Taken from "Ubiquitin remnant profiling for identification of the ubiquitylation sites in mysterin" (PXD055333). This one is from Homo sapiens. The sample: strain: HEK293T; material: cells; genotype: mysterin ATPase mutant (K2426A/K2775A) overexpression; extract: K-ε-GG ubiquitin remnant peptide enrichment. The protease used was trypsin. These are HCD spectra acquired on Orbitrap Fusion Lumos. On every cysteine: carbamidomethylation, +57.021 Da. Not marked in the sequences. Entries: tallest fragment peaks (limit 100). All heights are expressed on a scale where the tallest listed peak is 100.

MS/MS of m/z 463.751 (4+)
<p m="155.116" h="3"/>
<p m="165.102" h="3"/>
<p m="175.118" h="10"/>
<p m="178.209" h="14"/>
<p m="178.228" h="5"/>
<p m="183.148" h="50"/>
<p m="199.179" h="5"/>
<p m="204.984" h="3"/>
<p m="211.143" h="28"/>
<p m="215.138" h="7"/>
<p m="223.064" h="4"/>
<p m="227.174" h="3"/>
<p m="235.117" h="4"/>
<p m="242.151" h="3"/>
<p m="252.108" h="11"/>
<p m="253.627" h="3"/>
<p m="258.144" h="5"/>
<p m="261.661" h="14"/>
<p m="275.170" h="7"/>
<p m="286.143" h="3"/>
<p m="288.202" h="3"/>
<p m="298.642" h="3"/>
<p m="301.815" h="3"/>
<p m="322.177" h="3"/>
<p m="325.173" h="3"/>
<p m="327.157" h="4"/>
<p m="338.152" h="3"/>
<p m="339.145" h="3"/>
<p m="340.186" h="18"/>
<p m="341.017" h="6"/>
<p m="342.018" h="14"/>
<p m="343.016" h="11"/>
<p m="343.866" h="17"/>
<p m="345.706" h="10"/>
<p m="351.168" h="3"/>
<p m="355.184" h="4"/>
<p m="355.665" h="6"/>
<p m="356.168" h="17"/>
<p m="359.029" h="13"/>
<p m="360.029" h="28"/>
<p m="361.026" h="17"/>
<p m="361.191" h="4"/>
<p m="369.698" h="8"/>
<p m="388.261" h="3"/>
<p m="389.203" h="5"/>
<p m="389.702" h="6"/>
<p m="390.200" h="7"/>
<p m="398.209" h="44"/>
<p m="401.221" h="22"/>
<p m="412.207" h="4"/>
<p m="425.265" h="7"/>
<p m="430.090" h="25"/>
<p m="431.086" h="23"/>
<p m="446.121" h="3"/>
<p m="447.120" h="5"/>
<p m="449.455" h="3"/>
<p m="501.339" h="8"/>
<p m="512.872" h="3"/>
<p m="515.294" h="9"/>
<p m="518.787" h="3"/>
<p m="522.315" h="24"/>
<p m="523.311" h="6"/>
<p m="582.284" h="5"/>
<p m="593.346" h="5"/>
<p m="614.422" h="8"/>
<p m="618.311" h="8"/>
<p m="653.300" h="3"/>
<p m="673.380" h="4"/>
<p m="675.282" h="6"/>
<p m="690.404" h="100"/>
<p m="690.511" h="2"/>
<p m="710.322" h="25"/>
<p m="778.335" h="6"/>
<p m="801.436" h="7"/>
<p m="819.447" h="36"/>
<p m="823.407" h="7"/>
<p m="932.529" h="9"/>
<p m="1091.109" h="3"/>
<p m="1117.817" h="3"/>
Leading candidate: HNSK[GG]EIPIEPAPHLR (0.99)
Mods: a diglycine remnant of ubiquitin on K4
Formula: C81H130N26O24
Protein: E3 ubiquitin-protein ligase Midline-1 (MID1, O15344)
Protein positions: 588-602
Order not shown by the fragments: H1-N2, K4-E5
Annotated peaks: y1 at 175.118 | internal-IP-CO at 183.148 | internal-IP at 211.143 | internal-PH at 235.117 | b2 at 252.108 | y4++ at 261.661 | y2 at 288.202 | internal-EIP-H2O at 322.177 | b3 at 339.145 | internal-EIP at 340.186 | y9+++ at 343.866 | y6++ at 345.706 | b5++ at 355.665 | y7-H2O++ at 401.221 | b6++ at 412.207 | y3 at 425.265 | y9++ at 515.294 | y4 at 522.315 | y5 at 593.346 | y6-NH3 at 673.380 | y6 at 690.404 | b5 at 710.322 | y7-H2O at 801.436 | y7 at 819.447 | b6 at 823.407 | y8 at 932.529